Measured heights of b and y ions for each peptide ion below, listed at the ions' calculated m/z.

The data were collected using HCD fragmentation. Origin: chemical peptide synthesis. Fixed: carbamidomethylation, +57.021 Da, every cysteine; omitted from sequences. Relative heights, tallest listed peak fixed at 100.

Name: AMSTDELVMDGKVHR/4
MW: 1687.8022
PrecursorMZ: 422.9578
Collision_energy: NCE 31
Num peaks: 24
175.119 41 y1
203.085 11 b2
270.174 2 y4++
290.117 4 b3
298.685 38 y5++
312.178 20 y2
314.504 3 y8+++
356.198 40 y6++
411.246 37 y3
421.719 100 y7++
471.253 65 y8++
506.192 6 b5
527.795 19 y9++
539.341 4 y4
592.316 7 y10++
596.363 36 y5
635.234 7 b6
649.830 14 y11++
700.354 2 y12++
711.390 41 y6
743.870 2 y13++
748.318 2 b7
842.430 26 y7
941.499 7 y8

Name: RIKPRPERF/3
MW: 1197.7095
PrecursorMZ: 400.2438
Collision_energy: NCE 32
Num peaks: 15
166.086 12 y1
248.174 10 b4++
270.192 12 b2
274.645 11 y4++
322.187 28 y2
326.224 43 b5++
374.751 5 b6++
398.287 27 b3
401.222 55 y6++
439.272 55 b7++
451.230 5 y3
465.269 48 y7++
521.811 74 y8++
548.283 100 y4
801.437 8 y6

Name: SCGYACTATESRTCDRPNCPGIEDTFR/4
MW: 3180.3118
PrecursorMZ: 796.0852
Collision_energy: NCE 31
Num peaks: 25
175.119 5 y1
248.070 42 b2
305.091 26 b3
322.187 1 y2
423.235 18 y3
467.735 1 y8++
468.155 5 b4
538.262 2 y4
539.192 2 b5
667.305 2 y5
694.314 5 y17+++
731.349 15 y12++
737.329 2 y18+++
771.011 3 y19+++
794.690 8 y20+++
828.373 17 y21+++
837.410 1 y7
881.716 35 y22+++
905.395 65 y23+++
919.401 1 y15++
934.463 3 y8
959.750 20 y24+++
978.757 100 y25+++
1258.015 3 b22++
1305.589 2 y11

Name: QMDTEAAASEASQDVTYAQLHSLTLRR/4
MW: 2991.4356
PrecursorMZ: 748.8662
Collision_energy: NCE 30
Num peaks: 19
175.119 5 y1
562.338 2 y9++
597.857 9 y10++
605.224 2 b5
630.006 2 y16+++
676.261 15 b6
679.389 19 y11++
729.912 51 y12++
747.298 16 b7
779.447 51 y13++
818.335 10 b8
836.960 81 y14++
900.989 43 y15++
905.367 3 b9
944.505 100 y16++
980.024 65 y17++
1044.545 21 y18++
1088.061 28 y19++
1123.580 10 y20++

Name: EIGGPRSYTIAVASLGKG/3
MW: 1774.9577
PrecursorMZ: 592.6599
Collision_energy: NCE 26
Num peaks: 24
204.134 3 y2
243.134 33 b2
261.156 9 y3
316.192 4 y7++
351.711 2 y8++
374.240 5 y4
461.272 22 y5
481.241 4 b9++
532.309 37 y6
537.783 5 b10++
573.301 4 b11++
583.824 2 y12++
631.377 24 y7
702.414 28 y8
710.401 4 y14++
738.912 3 y15++
758.412 13 b15++
767.423 100 y16++
815.499 6 y9
860.426 3 b8
916.546 2 y10
961.474 12 b9
1074.558 7 b10
1145.595 8 b11

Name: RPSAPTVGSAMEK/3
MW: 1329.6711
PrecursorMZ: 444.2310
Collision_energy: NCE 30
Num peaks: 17
147.113 17 y1
254.161 3 b2
255.145 5 b5++
276.155 13 y2
283.136 1 y5++
305.669 3 b6++
341.193 5 b3
407.196 13 y3
412.230 81 b4
460.231 3 y9++
478.233 13 y4
565.265 15 y5
610.331 65 b6
622.286 100 y6
709.399 4 b7
721.355 23 y7
822.403 7 y8

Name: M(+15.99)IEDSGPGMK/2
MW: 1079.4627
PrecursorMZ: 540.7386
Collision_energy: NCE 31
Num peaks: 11
147.113 34 y1
261.127 17 b2
335.175 1 y3
390.169 9 b3
432.228 12 y4
489.249 18 y5
576.281 25 y6
691.308 29 y7
803.324 8 b8
820.351 100 y8
933.435 15 y9